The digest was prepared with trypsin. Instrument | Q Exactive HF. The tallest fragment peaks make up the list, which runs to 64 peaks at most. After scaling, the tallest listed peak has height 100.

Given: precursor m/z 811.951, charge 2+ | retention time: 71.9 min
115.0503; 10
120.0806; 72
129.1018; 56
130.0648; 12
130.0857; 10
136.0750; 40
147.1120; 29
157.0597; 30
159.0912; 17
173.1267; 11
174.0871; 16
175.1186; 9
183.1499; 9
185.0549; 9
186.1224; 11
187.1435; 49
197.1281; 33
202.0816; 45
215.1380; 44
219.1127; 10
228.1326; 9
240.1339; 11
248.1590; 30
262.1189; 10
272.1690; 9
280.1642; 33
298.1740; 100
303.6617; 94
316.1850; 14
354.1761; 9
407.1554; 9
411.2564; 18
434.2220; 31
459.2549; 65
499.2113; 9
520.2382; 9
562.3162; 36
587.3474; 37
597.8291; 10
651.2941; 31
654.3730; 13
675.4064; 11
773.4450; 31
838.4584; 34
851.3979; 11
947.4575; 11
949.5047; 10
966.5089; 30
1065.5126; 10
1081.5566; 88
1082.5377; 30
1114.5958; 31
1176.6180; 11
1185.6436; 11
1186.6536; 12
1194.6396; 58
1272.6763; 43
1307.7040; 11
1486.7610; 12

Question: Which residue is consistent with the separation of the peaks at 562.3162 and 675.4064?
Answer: The gap is 113.0902, which matches leucine or isoleucine (L/I), residue mass 113.0841.

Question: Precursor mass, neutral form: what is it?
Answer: It comes to 1621.887 Da, via (m/z − 1.00728) × 2.

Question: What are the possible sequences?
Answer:
1. LTTILDQYIKGETK 99%

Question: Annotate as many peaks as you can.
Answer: b3-H2O+ = 298.17, y9+ = 1081.56, y10+ = 1194.64, y1-H2O+ = 129.10, a2+ = 187.14, b2+ = 215.14, imm(Y) = 136.08, y5+ = 562.32, y7+ = 838.46, b2-H2O+ = 197.13, y4+ = 434.22, y8+ = 966.51, y2+ = 248.16, y1+ = 147.11, b4-H2O+ = 411.26, b3+ = 316.19, y11++ = 654.37, y6+ = 675.41, int. KG = 186.12, y11+ = 1307.70, y10-H2O+ = 1176.62, y10++ = 597.83, y1-NH3+ = 130.09, y8-NH3+ = 949.50, int. DQY = 407.16, int. LDQY = 520.24

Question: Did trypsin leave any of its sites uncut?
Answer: 1, C-terminal to K10.

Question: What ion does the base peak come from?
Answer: The annotation at m/z 298.1740 is b3-H2O+, which stands for the first 3 residues (LTT), charge 1+ after loss of water.

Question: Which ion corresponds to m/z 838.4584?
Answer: m/z 838.4584 is identified as y7+, representing the last 7 residues (YIKGETK), charge 1+.